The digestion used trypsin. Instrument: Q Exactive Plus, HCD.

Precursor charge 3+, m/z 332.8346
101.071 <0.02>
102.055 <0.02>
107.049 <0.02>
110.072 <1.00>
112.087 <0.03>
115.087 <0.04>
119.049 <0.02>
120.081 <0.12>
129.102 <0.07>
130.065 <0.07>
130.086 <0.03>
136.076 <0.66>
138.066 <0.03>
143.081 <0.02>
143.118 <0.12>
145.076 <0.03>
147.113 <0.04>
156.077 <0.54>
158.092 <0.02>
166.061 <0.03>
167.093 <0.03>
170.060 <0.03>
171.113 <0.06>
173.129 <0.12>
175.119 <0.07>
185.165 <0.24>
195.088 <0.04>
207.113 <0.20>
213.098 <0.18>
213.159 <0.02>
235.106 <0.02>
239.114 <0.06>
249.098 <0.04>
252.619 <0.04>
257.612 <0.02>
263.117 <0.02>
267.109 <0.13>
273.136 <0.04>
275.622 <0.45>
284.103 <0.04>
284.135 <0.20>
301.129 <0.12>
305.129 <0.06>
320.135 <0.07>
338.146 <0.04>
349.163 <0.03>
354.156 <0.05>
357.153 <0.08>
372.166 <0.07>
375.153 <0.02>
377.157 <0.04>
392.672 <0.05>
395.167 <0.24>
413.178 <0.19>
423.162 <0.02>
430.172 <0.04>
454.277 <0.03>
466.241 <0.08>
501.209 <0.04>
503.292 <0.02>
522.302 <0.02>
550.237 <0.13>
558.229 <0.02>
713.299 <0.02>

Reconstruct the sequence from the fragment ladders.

The neutral mass of the precursor (m/z 332.8346, 3+) is 995.482 Da.

y series, read from the C-terminus, beginning at water plus a proton (19.018):
y1 156.077: +137.059 = H
y2 213.098: +57.021 = G
y3 284.135: +71.037 = A
y4 413.178: +129.043 = E
y5 550.237: +137.059 = H
y6 713.299: +163.062 = Y
Difference between MH+ and the last y ion: 283.19 = a stretch that the mass alone does not identify

Partial sequence: [283.19 Da]YHEAGH.

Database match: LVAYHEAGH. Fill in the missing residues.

- LVA: calculated 283.190, observed 283.19
The whole peptide comes to 995.482 Da, against 995.482 measured.

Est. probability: 99%
Fragment annotation: E immonium = 102.055; H immonium = 110.072; Y immonium = 136.076; y1-H2O = 138.066; internal VA-CO = 143.118; y1 = 156.077; internal VA = 171.113; a2 = 185.165; y2-H2O = 195.088; internal AY-CO = 207.113; y2 = 213.098; b2 = 213.159; internal AY = 235.106; internal HE-CO = 239.114; internal HE-H2O = 249.098; internal HE = 267.109; internal YH-CO = 273.136; y5^2+ = 275.622; y3 = 284.135; internal YH = 301.129; internal HEA-H2O = 320.135; internal HEA = 338.146; y6^2+ = 357.153; internal AYH = 372.166; y7^2+ = 392.672; y4-H2O = 395.167; y4 = 413.178; internal YHE = 430.172; internal AYHE = 501.209; y5 = 550.237; y6 = 713.299